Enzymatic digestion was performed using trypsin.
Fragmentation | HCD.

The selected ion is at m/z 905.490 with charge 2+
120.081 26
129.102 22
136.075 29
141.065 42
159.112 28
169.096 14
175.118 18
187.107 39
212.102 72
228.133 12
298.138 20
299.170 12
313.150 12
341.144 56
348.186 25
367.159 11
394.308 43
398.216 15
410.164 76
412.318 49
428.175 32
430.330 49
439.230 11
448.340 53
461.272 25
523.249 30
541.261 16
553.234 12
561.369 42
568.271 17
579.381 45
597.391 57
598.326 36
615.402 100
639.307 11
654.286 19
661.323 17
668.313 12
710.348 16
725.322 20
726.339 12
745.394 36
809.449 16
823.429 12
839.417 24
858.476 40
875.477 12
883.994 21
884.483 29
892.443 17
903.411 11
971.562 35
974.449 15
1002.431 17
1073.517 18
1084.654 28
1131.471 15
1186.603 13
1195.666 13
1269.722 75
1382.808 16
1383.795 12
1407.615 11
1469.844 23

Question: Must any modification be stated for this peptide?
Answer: Yes. Present: carbamylation on the N-terminus.

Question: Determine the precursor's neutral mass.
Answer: From (m/z − 1.00728) × 2 we get 1808.965 Da.

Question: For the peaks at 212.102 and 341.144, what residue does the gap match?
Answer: Subtraction gives 129.042, which matches the residue mass of glutamate (E) (129.043).

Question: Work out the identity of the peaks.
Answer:
ion	m/z
y3	348.186
y4	461.272
y5	598.326
y6	745.394
y7	858.476
y8	971.562
y9	1084.654
y11	1269.722
y12	1382.808
y13	1469.844
b1	141.065
b2	212.102
b3	341.144
b4	428.175
b5	541.261
b7	726.339
b8	839.417
y1-H2O	129.102
y10-NH3	1195.666
b4-H2O	410.164
b5-H2O	523.249
b15-H2O++	823.429
a3	313.150
int LN	228.133
int LGQ	299.170
int LFH	398.216
Imm-F	120.081

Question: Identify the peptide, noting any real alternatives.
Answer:
1. [Carbamyl]-PAESLGQLLLFHLNSK (prob. 99%)

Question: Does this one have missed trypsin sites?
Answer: No.